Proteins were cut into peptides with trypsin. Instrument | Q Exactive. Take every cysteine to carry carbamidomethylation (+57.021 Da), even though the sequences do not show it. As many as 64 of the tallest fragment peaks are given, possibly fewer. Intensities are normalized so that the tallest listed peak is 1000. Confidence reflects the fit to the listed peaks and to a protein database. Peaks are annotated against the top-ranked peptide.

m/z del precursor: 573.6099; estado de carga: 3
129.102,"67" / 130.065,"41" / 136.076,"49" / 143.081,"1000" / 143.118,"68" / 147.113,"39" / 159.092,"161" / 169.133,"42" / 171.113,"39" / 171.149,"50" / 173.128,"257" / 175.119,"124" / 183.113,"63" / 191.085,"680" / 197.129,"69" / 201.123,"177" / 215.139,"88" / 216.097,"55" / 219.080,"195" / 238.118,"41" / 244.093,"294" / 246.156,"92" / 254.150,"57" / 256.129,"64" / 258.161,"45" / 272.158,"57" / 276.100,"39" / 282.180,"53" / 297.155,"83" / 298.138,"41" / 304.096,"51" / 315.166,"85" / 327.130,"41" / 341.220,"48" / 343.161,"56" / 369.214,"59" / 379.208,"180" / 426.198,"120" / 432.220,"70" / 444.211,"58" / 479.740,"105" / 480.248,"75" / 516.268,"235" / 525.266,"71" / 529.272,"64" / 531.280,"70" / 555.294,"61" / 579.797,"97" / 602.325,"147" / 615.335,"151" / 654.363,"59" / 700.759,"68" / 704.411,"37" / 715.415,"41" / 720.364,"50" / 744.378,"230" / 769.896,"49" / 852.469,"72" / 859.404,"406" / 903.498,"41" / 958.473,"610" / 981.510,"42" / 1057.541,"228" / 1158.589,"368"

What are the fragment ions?
mz,ion
175.119,y1
379.208,y3
516.268,y4
615.335,y5
744.378,y6
859.404,y7
958.473,y8
479.740,y8(2+)
1057.541,y9
529.272,y9(2+)
1158.589,y10
579.797,y10(2+)
219.080,b2
276.100,b3
191.085,a2
143.118,internal AV-28
171.113,internal AV
173.128,internal VT-28
183.113,internal VT-18
201.123,internal VT
244.093,internal GDA
254.150,internal AVT-18
272.158,internal AVT
304.096,internal MGD
343.161,internal GDAV
480.248,y8(2+) M+1

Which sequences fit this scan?
SMGDAVTVVDEVHGFR
Assignment confidence: 0.99
Probably mixed in: VPSAIWVVDTNKEHIAVGEAR [z=4] - b2 197.129, y2 246.156, y4 432.220, y5 531.280, y6 602.325, b6 654.363, y7 715.415, y8 852.469, y9 981.510